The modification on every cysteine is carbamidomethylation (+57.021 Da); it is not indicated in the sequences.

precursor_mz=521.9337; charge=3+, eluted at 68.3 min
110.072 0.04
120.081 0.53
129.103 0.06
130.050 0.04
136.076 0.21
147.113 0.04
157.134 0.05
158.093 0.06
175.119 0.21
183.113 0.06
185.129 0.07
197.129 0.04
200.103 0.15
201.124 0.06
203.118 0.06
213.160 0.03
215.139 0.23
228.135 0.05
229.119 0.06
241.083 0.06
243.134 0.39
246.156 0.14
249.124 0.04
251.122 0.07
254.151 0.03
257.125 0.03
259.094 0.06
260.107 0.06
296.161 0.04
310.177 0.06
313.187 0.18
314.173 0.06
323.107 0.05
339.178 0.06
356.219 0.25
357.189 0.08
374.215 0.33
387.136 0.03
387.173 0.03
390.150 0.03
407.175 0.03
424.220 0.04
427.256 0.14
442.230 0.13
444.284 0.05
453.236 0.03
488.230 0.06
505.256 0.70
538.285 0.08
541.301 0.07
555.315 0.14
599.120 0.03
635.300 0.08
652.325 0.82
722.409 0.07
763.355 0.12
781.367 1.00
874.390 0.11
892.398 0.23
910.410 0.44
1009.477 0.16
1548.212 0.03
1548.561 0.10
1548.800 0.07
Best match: IELAQVEEFMQAR
How sure: 0.99
Formula: C68H110N18O22S | Theoretical neutral mass: 1562.7763 Da | Cleavages seen: 11 of 12
Identified fragments: [(175.12, "y1"), (246.16, "y2"), (374.22, "y3"), (505.26, "y4"), (652.33, "y5"), (781.37, "y6"), (910.41, "y7"), (1009.48, "y8"), (243.13, "b2"), (356.22, "b3"), (427.26, "b4"), (555.32, "b5"), (158.09, "y1-NH3"), (357.19, "y3-NH3"), (488.23, "y4-NH3"), (635.30, "y5-NH3"), (763.36, "y6-H2O"), (892.40, "y7-H2O"), (538.29, "b5-NH3"), (215.14, "a2"), (157.13, "int. LA-CO"), (185.13, "int. LA"), (200.10, "int. AQ"), (201.12, "int. VE-CO"), (228.14, "int. QV"), (229.12, "int. VE"), (241.08, "int. EE-H2O"), (259.09, "int. EE"), (260.11, "int. MQ"), (296.16, "int. ELA-H2O"), (313.19, "int. LAQ"), (314.17, "int. ELA"), (407.18, "int. FMQ"), (442.23, "int. ELAQ"), (120.08, "imm(F)")]

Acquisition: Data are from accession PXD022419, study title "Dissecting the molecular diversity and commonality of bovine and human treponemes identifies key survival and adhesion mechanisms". Proteins were digested with trypsin. Spectra from Q Exactive.